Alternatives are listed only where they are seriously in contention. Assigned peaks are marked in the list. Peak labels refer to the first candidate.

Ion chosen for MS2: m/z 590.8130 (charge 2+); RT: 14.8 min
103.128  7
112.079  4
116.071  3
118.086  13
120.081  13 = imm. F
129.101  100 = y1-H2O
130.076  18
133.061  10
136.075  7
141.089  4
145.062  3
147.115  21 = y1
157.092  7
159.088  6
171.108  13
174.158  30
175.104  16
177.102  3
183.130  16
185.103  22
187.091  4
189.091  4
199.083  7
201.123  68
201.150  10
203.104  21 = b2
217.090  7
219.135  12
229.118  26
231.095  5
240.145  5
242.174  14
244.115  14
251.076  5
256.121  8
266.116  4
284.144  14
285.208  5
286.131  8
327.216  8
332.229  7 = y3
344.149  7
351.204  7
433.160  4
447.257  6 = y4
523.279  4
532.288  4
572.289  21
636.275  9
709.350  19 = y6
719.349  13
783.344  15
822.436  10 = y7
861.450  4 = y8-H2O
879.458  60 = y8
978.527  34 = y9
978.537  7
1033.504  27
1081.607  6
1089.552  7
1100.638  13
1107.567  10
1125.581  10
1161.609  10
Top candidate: TTVGLFDDGKK 99%
Chemical formula: C52H85N13O18 | Matched intensity: 33% | Backbone bonds with an ion: 7 of 10 | Precursor neutral mass: 1179.611 Da | Cleavage: one end was not made by the enzyme | Residues the ladder does not order: F6-D7, G9-K10

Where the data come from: The digesting enzyme was trypsin.